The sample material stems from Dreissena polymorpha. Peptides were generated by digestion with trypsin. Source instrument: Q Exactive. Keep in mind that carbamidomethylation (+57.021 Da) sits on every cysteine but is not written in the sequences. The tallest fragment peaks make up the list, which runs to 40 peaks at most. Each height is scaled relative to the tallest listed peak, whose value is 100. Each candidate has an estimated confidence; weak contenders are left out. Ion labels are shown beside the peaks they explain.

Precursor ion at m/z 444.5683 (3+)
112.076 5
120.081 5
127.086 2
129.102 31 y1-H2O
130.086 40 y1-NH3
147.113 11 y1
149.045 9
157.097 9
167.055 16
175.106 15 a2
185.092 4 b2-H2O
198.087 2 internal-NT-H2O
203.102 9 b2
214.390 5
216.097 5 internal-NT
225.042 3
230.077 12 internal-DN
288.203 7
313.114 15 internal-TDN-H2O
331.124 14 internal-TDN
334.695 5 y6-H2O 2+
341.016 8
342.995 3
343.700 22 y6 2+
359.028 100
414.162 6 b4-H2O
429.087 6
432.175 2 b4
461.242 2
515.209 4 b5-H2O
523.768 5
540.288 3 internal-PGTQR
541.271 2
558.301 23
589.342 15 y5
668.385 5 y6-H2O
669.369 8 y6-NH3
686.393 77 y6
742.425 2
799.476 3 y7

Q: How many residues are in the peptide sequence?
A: Peptide length = 12 residues.

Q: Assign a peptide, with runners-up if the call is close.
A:
* TTDNTLPGTQRK - 99%

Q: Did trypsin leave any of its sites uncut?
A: 1 in total, after R11.

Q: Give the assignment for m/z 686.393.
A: m/z 686.393 represents y6, namely the last 6 residues (PGTQRK), charge 1+.

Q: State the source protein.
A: F-actin cross-linking protein (DPMN_090261, A0A9D4KXE1), residues 300 to 311.

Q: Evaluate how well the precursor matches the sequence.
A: The calculated value is m/z 444.5686, and the resulting error is -0.8 ppm.